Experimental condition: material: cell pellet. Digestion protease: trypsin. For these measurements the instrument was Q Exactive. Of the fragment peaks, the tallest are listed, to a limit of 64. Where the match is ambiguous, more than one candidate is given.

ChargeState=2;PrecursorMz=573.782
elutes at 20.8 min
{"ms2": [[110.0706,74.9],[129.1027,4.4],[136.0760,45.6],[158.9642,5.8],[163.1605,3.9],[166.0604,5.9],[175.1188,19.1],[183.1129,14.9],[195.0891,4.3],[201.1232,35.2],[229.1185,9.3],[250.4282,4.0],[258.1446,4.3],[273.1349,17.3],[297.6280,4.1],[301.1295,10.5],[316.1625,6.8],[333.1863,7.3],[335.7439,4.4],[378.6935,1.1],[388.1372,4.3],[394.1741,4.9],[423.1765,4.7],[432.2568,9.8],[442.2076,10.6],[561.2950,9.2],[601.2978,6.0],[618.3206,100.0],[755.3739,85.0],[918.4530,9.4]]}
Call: EVYHGEVTGR (prob. 0.99)
Modifications: none | Elemental formula: C49H75N15O17 | Calculated mass: 1145.5465 Da | Matched intensity: 86% | Cleavages seen: 7 of 9 | Source protein: UDP-N-acetylmuramate--L-alanine ligase (murC, A0AAE6M749) | Location: 413-422 | Precursor neutral mass: 1145.549 Da
Labelled peaks: {"y1 +R": 175.1188, "y3 +TG": 333.1863, "y4 +V": 432.2568, "y5 +E": 561.2950, "y6 +G": 618.3206, "y7 +H": 755.3739, "y8 +Y": 918.4530, "b2 +EV": 229.1185, "y3-NH3": 316.1625, "y6-NH3": 601.2978, "a2": 201.1232, "int(HG)": 195.0891, "int(VTG)": 258.1446, "int(YH-CO)": 273.1349, "int(YH)": 301.1295, "imm(H)": 110.0706, "imm(Y)": 136.0760}